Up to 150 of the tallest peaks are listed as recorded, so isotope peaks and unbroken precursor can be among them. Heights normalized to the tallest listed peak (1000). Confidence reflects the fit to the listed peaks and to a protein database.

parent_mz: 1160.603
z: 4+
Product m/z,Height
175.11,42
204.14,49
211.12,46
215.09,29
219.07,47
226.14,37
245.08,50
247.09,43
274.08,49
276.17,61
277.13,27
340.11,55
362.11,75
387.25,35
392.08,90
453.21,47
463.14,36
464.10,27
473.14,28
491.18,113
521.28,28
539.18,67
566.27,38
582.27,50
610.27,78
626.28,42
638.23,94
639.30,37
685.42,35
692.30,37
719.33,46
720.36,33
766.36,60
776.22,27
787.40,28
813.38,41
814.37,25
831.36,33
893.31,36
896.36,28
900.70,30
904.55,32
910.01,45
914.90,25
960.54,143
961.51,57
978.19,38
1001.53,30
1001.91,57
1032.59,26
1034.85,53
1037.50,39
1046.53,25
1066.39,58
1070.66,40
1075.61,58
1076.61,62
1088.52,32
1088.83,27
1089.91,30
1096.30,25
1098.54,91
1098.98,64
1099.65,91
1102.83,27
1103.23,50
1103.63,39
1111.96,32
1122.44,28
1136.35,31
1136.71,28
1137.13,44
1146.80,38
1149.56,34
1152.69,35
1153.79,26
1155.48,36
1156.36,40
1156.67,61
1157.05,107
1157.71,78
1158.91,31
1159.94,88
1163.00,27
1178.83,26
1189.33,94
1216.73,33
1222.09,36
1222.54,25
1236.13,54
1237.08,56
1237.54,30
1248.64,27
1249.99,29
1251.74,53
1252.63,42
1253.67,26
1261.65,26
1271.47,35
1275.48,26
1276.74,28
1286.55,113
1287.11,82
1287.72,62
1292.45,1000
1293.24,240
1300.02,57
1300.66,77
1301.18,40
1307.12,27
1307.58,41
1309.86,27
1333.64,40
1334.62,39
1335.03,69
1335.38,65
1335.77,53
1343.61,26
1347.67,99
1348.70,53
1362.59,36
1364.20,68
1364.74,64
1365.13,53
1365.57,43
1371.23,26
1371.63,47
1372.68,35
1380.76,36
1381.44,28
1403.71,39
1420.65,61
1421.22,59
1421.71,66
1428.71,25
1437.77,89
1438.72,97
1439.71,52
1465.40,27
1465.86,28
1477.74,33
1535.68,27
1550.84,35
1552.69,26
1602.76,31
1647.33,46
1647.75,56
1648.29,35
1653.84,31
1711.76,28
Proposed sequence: VFDEFKPLVE(me)EPQNLIKQNC(cam)ELFEQLGEYKFQNALLVR
Confidence in the match: 45%
Lower-ranked matches: VFDEFKPLVEE(me)PQNLIKQNC(cam)ELFEQLGEYKFQNALLVR, probability 40%
Too few site-determining ions to place the modification firmly.
Fragment ions, assuming the first: 175.11 y1, 219.07 a2, 247.09 b2, 274.08 y2, 362.11 b3, 387.25 y3, 473.14 b4-H2O, 491.18 b4, 638.23 b5, 639.30 b5 13C, 685.42 y6, 766.36 b6, 813.38 y7, 814.37 y7 13C, 960.54 y8, 961.51 y8 13C, 1070.66 y9-H2O, 1075.61 b9, 1098.54 y27^3, 1189.33 y29^3, 1236.13 y20^2, 1251.74 y10, 1252.63 y10 13C, 1286.55 b21^2, 1292.45 y32^3, 1347.67 b11, 1348.70 b11 13C, 1364.20 y22^2, 1380.76 y11, 1437.77 y12, 1438.72 y12 13C, 1550.84 y13

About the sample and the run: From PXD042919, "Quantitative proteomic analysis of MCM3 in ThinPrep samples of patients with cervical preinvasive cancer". Taxonomy: Homo sapiens. Sample conditions: material: cervical cytology cells (ThinPrep liquid-based sample); method: Orbitrap Fusion Lumos, DDA. Peptides were produced with trypsin as the protease. Fragment tolerance: 0.5 m/z.